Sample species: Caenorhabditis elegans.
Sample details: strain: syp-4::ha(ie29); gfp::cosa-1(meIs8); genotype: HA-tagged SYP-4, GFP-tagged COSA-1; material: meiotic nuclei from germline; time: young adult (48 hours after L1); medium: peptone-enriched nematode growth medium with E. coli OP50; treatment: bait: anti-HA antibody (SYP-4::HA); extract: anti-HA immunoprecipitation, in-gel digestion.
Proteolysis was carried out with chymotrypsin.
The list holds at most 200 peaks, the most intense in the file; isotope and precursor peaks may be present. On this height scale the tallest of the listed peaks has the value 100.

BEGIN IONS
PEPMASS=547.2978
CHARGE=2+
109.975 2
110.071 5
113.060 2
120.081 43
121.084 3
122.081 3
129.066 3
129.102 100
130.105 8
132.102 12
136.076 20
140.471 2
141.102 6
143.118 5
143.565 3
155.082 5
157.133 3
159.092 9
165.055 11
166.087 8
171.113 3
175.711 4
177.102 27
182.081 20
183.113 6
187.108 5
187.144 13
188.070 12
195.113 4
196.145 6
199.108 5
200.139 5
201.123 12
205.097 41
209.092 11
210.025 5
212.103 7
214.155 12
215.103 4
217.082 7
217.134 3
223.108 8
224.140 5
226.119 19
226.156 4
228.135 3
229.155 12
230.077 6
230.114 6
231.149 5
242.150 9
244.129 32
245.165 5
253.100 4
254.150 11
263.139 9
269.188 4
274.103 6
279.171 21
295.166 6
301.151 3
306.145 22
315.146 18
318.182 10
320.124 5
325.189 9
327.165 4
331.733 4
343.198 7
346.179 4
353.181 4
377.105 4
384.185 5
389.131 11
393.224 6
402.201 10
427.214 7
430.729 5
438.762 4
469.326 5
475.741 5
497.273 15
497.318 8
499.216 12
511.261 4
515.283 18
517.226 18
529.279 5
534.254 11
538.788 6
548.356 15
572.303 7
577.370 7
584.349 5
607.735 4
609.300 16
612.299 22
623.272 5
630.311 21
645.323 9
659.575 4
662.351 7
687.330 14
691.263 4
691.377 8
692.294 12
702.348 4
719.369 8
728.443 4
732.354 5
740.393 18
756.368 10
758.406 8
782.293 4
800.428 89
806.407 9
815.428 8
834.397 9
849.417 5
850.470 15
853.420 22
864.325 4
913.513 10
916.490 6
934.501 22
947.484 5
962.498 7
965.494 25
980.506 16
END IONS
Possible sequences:
#1 KDGTDKLGFL [almost certain, 99%]
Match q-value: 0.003
Fragment ions: 120.081 immonium F, 121.084 immonium F 13C, 132.102 y1, 226.119 b2-H2O, 244.129 b2, 274.103 int(DGT), 279.171 y2, 301.151 b3, 318.182 y3-H2O, 384.185 b4-H2O, 389.131 int(DGTD), 402.201 b4, 499.216 b5-H2O, 517.226 b5, 538.788 p-NH3++, 577.370 y5, 645.323 b6, 740.393 b7-H2O, 758.406 b7, 815.428 b8, 850.470 y8, 934.501 a9, 947.484 y9-H2O, 962.498 b9, 965.494 y9